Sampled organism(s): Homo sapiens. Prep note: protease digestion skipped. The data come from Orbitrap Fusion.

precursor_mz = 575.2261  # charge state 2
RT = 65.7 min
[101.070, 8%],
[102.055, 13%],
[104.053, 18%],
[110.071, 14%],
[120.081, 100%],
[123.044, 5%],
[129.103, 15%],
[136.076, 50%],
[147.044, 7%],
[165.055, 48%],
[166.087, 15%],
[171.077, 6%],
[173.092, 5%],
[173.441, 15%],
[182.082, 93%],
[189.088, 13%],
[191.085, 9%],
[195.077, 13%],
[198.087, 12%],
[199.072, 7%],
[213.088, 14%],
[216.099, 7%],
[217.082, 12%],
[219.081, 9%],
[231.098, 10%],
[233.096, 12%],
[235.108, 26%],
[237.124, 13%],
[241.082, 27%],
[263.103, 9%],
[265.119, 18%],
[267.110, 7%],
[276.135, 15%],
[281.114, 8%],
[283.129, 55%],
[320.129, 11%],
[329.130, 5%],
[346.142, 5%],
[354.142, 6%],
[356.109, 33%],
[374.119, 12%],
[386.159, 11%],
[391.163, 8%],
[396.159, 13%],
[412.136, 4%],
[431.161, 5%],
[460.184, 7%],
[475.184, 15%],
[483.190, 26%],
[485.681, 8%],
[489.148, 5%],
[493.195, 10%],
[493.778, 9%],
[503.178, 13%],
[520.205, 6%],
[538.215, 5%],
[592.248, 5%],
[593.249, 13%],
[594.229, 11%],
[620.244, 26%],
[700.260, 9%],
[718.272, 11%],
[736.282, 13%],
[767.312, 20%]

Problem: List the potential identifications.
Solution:
1. EEDFQSMTY 0.99

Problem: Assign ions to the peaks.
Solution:
120.081  imm. F
182.082  y1
283.129  y2
136.076  imm. Y
356.109  b3-H2O
241.082  b2-H2O
235.108  int(DF-CO)
483.190  y4-H2O
265.119  y2-H2O
104.053  imm. M
276.135  int(FQ)
503.178  b4-H2O
396.159  y3-H2O
102.055  a1
736.282  b6
233.096  int(MT)
198.087  int(QS-H2O)
374.119  b3
718.272  b6-H2O
320.129  int(SMT)
231.098  a2
263.103  int(DF)
219.081  int(SM)
191.085  int(SM-CO)
391.163  int(DFQ)
101.070  imm. Q
216.099  int(QS)
520.205  int(EDFQ)